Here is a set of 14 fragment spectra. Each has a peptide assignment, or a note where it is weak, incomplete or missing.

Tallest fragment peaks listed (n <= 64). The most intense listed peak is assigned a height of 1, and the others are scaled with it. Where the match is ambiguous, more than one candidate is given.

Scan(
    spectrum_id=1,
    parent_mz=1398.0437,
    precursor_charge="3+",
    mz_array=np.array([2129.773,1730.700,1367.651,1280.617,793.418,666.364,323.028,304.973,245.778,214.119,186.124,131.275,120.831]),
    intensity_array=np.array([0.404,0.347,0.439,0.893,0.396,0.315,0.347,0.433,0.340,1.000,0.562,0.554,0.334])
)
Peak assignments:
793.418 y7
1280.617 y11
1367.651 y12 +S
214.119 b2 +NV
666.364 b6
186.124 a2
Peptide: NVNPQIIESYDGKDIVLNEQLQVTLSPDQFPELSGYK selected as M+1 - tentative, 55%; alternatively another sequence or form - tentative, 45%

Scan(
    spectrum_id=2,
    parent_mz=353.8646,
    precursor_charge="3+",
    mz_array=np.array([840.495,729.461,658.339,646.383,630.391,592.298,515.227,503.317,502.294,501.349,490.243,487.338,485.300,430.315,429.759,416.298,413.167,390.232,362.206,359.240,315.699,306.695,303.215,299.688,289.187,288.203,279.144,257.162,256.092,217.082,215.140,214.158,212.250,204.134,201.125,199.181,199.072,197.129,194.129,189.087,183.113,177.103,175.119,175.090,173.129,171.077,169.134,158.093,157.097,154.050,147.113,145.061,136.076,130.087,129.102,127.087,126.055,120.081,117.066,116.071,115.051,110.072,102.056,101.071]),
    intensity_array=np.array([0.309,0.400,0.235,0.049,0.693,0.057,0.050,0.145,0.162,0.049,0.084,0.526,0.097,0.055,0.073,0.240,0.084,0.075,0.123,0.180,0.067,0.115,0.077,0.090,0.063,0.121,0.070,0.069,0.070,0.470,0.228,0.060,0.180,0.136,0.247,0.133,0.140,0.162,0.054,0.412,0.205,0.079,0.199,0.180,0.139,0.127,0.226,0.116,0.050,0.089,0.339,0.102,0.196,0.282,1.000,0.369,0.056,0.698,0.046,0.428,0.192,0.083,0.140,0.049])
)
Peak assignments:
147.113 y1 +K
303.215 y2 +R
416.298 y3 +L
487.338 y4 +A
630.391 y5 +E(me)
315.699 y5^2
729.461 y6 +V
429.759 y7^2 +E
115.051 b2 +GG
129.102 y1-H2O
130.087 y1-NH3
306.695 y5-H2O^2
840.495 y7-H2O
102.056 imm(E)
Peptide: GGSEVE(me)ALRK - fairly confident, 90%
Theoretical neutral mass: 1058.5720 Da | Source protein: Small ribosomal subunit protein uS3 (rpsC, P21465) | Protein's organism: Bacillus subtilis | Residues whose order the peaks leave open: none

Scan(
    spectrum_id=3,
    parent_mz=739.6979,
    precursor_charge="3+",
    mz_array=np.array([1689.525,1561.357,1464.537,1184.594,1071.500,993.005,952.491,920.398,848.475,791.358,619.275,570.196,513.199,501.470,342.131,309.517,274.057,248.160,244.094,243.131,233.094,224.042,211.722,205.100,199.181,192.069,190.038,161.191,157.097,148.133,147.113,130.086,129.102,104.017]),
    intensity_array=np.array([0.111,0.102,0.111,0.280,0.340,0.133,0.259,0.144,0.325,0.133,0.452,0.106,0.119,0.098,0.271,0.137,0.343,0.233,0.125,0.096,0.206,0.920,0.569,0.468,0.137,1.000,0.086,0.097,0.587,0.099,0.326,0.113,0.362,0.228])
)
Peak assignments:
147.113 y1 +K
619.275 y5
791.358 y7 +TA
920.398 y8 +E
993.005 y17^2
233.094 b2 +TM
1071.500 b9
1184.594 b10 +L
129.102 y1-H2O
130.086 y1-NH3
205.100 a2
342.131 int. PED
Peptide: TMPVREDLELIETAPEDMK - fairly confident, 90%
Theoretical neutral mass: 2216.0705 Da | Source protein: Aspartate--tRNA(Asp/Asn) ligase (aspS, O32038) | Protein's organism: Bacillus subtilis | Residues whose order the peaks leave open: T1-M2, P3-E9, T13-A14, P15-M18

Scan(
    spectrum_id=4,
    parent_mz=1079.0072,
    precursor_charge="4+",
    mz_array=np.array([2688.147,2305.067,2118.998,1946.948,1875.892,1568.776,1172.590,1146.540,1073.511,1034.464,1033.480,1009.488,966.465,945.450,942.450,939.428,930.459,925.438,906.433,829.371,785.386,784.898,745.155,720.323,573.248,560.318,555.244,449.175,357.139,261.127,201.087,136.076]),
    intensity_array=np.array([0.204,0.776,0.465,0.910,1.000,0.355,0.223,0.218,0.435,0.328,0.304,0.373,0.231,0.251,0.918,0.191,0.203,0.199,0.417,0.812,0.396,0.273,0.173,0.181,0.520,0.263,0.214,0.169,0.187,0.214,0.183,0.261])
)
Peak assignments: none
Peptide: no confident match

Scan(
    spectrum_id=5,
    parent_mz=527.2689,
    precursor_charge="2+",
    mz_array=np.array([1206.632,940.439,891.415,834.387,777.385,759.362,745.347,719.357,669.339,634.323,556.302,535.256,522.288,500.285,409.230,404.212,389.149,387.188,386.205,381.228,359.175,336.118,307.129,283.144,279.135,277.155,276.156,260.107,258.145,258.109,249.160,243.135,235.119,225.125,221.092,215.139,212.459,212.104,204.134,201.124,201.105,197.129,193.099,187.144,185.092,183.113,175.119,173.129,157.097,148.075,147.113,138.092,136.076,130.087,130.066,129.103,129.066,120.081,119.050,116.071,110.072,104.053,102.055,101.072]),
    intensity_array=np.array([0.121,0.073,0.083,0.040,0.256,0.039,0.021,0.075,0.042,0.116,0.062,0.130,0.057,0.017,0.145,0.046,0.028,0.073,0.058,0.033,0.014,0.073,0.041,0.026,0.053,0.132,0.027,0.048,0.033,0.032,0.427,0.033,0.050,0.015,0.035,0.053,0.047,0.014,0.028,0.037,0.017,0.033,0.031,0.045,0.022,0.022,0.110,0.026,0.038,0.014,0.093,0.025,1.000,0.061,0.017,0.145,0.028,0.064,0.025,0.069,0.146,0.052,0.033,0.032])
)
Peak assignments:
147.113 y1 +K
276.156 y2 +E
404.212 y3 +Q
535.256 y4 +M
634.323 y5 +V
777.385 y6 +E(me)
940.439 y7 +Y
277.155 b2 +LY
129.103 y1-H2O
130.087 y1-NH3
258.145 y2-H2O
386.205 y3-H2O
387.188 y3-NH3
759.362 y6-H2O
249.160 a2
215.139 int. E(me)V-CO
225.125 int. E(me)V-H2O
243.135 int. E(me)V
258.109 int. QE
260.107 int. MQ
279.135 int. YE(me)-CO
307.129 int. YE(me)
359.175 int. VMQ
389.149 int. MQE
101.072 imm(Q)
102.055 imm(E)
104.053 imm(M)
136.076 imm(Y)
Peptide: LYE(me)VMQEK - fairly confident, 90%
Theoretical neutral mass: 1052.5212 Da | Source protein: Uncharacterized ABC transporter ATP-binding protein YkpA (ykpA, O31716) | Protein's organism: Bacillus subtilis | Residues whose order the peaks leave open: none

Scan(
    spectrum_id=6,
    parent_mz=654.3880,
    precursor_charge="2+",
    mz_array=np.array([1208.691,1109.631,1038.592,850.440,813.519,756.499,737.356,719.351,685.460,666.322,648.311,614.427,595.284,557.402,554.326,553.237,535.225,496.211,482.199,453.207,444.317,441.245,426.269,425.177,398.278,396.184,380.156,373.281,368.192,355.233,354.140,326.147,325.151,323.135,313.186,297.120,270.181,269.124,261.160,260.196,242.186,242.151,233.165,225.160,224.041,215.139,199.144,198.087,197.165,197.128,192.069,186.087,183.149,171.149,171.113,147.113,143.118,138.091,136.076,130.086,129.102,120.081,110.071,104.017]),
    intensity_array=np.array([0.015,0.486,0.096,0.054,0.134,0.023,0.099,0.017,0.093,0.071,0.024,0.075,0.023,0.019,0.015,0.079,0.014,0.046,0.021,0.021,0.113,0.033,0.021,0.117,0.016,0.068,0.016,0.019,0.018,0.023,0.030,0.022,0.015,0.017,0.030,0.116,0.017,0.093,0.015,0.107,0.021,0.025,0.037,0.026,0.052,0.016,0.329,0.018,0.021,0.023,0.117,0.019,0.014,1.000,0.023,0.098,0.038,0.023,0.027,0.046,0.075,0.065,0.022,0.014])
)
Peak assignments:
147.113 y1 +K
260.196 y2 +I
373.281 y3 +I
444.317 y4 +A
557.402 y5 +I
614.427 y6 +G
685.460 y7 +A
756.499 y8 +A
813.519 y9 +G
1038.592 y12 +N(-nh3)GA
1109.631 y13 +A
1208.691 y14 +V
199.144 b2 +VV
270.181 b3 +A
129.102 y1-H2O
130.086 y1-NH3
171.149 a2
242.186 a3
143.118 int. VA-CO
171.113 int. VA
186.087 int. GAG
242.151 int. AGI
297.120 int. AN(-nh3)GA
313.186 int. AAGI
325.151 int. VAN(-nh3)G
355.233 int. GIAI
Peptide: VVAN(-nh3)GAGAAGIAIIK - tentative, 55%; alternatively another sequence or form - tentative, 45%

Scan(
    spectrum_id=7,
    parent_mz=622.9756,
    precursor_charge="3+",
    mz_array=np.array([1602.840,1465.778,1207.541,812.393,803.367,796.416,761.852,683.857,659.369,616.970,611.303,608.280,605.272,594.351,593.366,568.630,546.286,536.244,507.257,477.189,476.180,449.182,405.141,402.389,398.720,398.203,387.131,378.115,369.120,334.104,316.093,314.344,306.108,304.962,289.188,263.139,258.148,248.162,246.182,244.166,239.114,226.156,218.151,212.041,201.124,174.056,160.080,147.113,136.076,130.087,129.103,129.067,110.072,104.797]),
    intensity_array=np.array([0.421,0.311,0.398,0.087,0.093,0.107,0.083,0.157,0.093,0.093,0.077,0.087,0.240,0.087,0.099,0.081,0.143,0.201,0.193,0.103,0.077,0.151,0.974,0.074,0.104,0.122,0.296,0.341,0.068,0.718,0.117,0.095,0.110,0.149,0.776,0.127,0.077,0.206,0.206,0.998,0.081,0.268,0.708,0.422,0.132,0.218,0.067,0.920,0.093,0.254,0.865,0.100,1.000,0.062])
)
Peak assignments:
147.113 y1 +K
244.166 y2 +P
546.286 y5 +SNT
659.369 y6 +I
796.416 y7 +H
398.720 y7^2
683.857 y12^2
1465.778 y13 +V
1602.840 y14 +H
568.630 y15^3 +T
536.244 b9^2
761.852 b13^2
812.393 b14^2 +T
129.103 y1-H2O
130.087 y1-NH3
226.156 y2-H2O
803.367 b14-H2O^2
616.970 precursor-H2O^3
110.072 imm(H)
Peptide: M(diox)THVLRGEDHISNTPK - leaning, 80%; alternatively another sequence or form - doubtful, 20%

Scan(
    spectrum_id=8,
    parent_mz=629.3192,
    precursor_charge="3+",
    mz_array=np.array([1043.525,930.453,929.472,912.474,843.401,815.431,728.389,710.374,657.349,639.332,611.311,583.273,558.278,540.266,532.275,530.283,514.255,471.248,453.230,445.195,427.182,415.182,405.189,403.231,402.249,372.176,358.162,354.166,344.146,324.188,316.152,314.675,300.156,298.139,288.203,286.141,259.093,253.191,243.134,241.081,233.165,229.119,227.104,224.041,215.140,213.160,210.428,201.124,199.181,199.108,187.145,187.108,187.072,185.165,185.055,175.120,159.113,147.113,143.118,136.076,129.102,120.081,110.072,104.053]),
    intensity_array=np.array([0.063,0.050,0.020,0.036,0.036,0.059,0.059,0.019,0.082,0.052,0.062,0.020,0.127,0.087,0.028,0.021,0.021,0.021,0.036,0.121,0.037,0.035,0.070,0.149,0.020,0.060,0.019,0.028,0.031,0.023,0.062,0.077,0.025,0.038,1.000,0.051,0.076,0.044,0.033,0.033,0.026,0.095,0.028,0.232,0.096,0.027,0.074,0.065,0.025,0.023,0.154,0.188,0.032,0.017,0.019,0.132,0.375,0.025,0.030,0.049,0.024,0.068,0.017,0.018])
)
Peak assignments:
175.120 y1 +R
288.203 y2 +I
403.231 y3 +N(deam)
532.275 y4 +E
815.431 y7 +SVP
930.453 y8 +D
1043.525 y9 +L
187.108 b2 +SV
316.152 b3 +E
445.195 b4 +E
558.278 b5 +L
657.349 b6 +V
728.389 b7 +A
843.401 b8 +D
514.255 y4-H2O
611.311 y5-H2O
298.139 b3-H2O
427.182 b4-H2O
540.266 b5-H2O
639.332 b6-H2O
710.374 b7-H2O
159.113 a2
530.283 a5
185.165 int. LV-CO
187.072 int. AD
199.108 int. PE-CO
201.124 int. VE-CO
213.160 int. LV
215.140 int. EL-CO
227.104 int. PE
229.119 int. VE
241.081 int. EE-H2O
243.134 int. EL
259.093 int. EE
286.141 int. VAD
300.156 int. ADL
344.146 int. DLD
354.166 int. EEL-H2O
358.162 int. VEE
372.176 int. EEL
415.182 int. ADLD
471.248 int. VEEL
Peptide: SVEELVADLDSVPEN(deam)IR - confident, 98%
Theoretical neutral mass: 1884.9317 Da | Source protein: Superoxide dismutase [Mn] (sodA, P54375) | Protein's organism: Bacillus subtilis | Residues whose order the peaks leave open: S1-V2, S11-P13

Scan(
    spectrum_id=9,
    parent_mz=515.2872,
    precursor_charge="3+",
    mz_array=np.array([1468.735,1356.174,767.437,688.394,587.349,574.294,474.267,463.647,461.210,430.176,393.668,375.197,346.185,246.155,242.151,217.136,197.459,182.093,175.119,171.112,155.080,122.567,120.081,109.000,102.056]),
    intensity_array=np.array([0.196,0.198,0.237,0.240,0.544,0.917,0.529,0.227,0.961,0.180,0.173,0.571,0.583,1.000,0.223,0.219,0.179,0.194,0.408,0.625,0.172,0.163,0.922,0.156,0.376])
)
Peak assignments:
175.119 y1 +R
375.197 y3 +E(me)G
474.267 y4 +V
587.349 y5 +L
688.394 y6 +T
171.112 b2 +LG
767.437 y7-H2O
102.056 imm(E)
120.081 imm(F)
Peptide: LGIQAFEPTLVE(me)GR - doubtful, 25%; alternatively LGIQAFEPTLVEGR(me) - doubtful, 15%; alternatively another sequence or form - tentative, 60%
Localization is not certain.

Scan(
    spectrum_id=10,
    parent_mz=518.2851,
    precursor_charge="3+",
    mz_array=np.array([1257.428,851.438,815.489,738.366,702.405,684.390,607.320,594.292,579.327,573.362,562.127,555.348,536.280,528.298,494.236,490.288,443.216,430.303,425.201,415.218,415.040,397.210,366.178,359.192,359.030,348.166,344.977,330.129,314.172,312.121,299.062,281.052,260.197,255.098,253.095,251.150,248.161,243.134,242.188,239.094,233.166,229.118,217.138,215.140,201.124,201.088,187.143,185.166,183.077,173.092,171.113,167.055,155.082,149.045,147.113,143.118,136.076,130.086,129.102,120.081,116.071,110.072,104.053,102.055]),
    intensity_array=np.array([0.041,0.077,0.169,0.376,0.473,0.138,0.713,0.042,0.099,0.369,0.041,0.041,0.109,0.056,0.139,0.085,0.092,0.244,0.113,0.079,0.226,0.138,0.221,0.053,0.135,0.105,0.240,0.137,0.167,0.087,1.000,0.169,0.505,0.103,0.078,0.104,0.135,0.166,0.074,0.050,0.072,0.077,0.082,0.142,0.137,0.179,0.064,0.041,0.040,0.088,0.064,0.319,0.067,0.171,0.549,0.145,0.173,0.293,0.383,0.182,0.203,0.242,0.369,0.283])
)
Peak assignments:
147.113 y1 +K
260.197 y2 +L
187.143 y3^2 +I
430.303 y4 +G
573.362 y5 +E(me)
702.405 y6 +E
815.489 y7 +L
229.118 b2 +LD
366.178 b3 +H
536.280 b5 +LG
607.320 b6 +A
738.366 b7 +M
129.102 y1-H2O
130.086 y1-NH3
242.188 y2-H2O
555.348 y5-H2O
684.390 y6-H2O
348.166 b3-H2O
201.124 a2
579.327 a6
143.118 int. LG-CO
171.113 int. LG
173.092 int. E(me)G-CO
183.077 int. E(me)G-H2O
201.088 int. E(me)G
215.140 int. LE-CO
243.134 int. LE
251.150 int. HL
253.095 int. DH
312.121 int. EE(me)G-H2O
314.172 int. E(me)GI
330.129 int. EE(me)G
443.216 int. LEE(me)G
102.055 imm(E)
104.053 imm(M)
110.072 imm(H)
Peptide: LDHLGAMLEE(me)GILK - fairly confident, 90%
Theoretical neutral mass: 1551.8331 Da | Source protein: Glutamate-1-semialdehyde 2,1-aminomutase 2 (gsaB, P71084) | Protein's organism: Bacillus subtilis | Residues whose order the peaks leave open: L1-D2, L4-G5

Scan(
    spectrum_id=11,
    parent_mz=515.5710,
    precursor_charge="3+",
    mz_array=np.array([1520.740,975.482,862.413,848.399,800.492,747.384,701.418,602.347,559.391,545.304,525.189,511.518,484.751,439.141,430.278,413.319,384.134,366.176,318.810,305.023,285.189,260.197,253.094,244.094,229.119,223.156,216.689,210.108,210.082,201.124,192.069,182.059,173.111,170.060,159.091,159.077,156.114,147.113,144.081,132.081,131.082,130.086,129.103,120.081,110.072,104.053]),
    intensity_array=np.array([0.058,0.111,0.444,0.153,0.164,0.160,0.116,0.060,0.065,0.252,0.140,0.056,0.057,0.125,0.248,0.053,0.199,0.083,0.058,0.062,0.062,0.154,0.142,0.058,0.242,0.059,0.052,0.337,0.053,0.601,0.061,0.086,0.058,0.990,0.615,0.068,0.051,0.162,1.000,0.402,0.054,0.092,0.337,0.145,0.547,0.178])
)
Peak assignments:
430.278 y3 +QLR(me)
545.304 y4 +D
747.384 y6 +AM
862.413 y7 +D
285.189 y2-NH3
366.176 int. DHI
384.134 int. MDH
104.053 imm(M)
110.072 imm(H)
159.091 imm(W)
Peptide: WMDHIDAMDQLR(me) - doubtful, 35%; alternatively another sequence or form - leaning, 65%

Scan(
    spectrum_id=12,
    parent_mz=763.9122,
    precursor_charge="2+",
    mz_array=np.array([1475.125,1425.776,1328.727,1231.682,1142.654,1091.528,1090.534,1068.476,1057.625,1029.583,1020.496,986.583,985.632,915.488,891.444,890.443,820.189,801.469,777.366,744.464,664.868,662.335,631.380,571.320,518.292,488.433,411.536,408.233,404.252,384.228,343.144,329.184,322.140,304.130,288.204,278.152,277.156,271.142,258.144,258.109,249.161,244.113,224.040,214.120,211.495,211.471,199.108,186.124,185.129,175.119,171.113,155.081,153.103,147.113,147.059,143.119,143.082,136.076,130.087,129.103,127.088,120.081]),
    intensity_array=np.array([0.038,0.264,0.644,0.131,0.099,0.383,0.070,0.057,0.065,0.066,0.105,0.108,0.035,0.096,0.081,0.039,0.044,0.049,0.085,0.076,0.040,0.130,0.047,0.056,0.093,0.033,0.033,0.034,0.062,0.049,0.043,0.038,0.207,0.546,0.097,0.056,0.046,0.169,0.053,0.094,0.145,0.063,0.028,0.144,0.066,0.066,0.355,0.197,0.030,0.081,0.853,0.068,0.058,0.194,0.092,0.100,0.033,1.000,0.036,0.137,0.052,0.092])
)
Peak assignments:
147.113 y1 +K
404.252 y4 +SGI
518.292 y5 +N
631.380 y6 +I
744.464 y7 +I
986.583 y9 +EL
1057.625 y10 +A
1231.682 y11 +C[+71.0371]
1328.727 y12 +P
664.868 y12^2
1425.776 y13 +P
199.108 b2 +TP
129.103 y1-H2O
130.087 y1-NH3
278.152 b3-H2O
171.113 a2
258.144 int. SGI
343.144 int. PC[+71.0371]A
Peptide: TPPC[+71.0371]AELIINSGIK - fairly confident, 90%
Source protein: Riboflavin biosynthesis protein RibD (ribD, P17618) | Protein's organism: Bacillus subtilis

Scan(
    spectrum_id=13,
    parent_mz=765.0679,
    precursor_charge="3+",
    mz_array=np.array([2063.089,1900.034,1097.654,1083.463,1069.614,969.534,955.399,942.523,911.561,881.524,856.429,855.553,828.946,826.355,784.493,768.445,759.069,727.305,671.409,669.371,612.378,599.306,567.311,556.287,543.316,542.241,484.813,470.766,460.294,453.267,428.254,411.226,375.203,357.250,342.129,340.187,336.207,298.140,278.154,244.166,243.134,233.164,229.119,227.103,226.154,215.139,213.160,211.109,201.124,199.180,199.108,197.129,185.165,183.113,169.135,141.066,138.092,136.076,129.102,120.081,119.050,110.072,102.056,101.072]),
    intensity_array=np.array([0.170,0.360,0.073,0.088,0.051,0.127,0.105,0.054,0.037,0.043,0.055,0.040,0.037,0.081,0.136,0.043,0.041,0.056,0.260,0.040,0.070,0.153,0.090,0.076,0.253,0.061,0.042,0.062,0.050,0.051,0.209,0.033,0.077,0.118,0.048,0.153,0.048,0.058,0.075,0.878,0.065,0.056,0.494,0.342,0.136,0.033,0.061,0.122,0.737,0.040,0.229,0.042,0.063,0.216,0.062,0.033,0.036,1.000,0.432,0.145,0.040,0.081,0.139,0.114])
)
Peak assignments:
244.166 y2 +PK
357.250 y3 +L
543.316 y5 +GE
671.409 y6 +K
336.207 y6^2
784.493 y7 +I
484.813 y9^2 +LA
1097.654 y10 +E
229.119 b2 +EV
826.355 b7
955.399 b8 +E
1083.463 b9 +Q
129.102 y1-H2O
226.154 y2-H2O
211.109 b2-H2O
102.056 a1
201.124 a2
759.069 precursor-H2O^3
215.139 int. LE-CO
243.134 int. LE
340.187 int. ELP
101.072 imm(Q)
136.076 imm(Y)
Peptide: EVYPELAEQLELAIKGELPK + an aluminium ion in place of three protons (+23.958 Da) (site open) - fairly confident, 90%
Source protein: Transketolase (tkt, P45694) | Protein's organism: Bacillus subtilis

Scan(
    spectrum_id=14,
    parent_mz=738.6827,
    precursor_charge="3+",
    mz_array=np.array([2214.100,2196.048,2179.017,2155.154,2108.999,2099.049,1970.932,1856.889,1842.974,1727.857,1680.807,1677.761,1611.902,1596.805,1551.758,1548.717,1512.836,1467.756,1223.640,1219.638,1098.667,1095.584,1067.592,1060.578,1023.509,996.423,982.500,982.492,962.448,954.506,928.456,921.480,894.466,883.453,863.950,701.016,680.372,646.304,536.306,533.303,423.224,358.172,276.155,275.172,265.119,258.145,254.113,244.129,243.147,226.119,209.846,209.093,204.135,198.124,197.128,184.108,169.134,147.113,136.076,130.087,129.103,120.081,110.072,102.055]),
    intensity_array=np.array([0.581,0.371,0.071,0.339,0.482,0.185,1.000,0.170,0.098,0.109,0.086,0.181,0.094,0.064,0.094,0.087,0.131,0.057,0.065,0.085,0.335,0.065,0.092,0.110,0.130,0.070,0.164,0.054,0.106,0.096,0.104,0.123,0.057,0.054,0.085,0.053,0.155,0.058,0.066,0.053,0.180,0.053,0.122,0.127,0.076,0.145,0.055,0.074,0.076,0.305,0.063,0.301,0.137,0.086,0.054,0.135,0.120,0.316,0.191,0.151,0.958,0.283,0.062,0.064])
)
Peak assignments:
147.113 y1 +K
276.155 y2 +E
423.224 y3 +F
536.306 y4 +I
883.453 y7 +FAE
954.506 y8 +A
928.456 y15^2
1970.932 y16 +D
2099.049 y17 +K
243.147 b2 +NK
358.172 b3 +D
1548.717 b13
1677.761 b14 +E
129.103 y1-H2O
130.087 y1-NH3
258.145 y2-H2O
226.119 b2-NH3
102.055 imm(E)
120.081 imm(F)
Peptide: NKDEMERVEQAFAEIFEK selected as M+1 - tentative, 50%; alternatively NKDEMERVEQ(deam)AFAEIFEK - doubtful, 35%; alternatively another sequence or form - doubtful, 15%
Deamidation and a 13C precursor both add about 1 Da.
Source protein: Glycolate oxidase subunit GlcD (glcD, P94535) | Protein's organism: Bacillus subtilis

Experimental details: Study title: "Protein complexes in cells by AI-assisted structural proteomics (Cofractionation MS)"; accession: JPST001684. The specimen is from Bacillus subtilis subsp. subtilis str. 168. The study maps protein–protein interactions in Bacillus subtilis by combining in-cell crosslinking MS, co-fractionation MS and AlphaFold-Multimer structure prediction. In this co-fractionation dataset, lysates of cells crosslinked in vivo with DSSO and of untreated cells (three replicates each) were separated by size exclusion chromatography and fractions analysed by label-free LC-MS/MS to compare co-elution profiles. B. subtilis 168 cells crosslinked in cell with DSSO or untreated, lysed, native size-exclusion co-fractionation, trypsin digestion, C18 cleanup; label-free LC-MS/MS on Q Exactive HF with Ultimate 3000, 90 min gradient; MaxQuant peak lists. The proteins were cleaved with trypsin.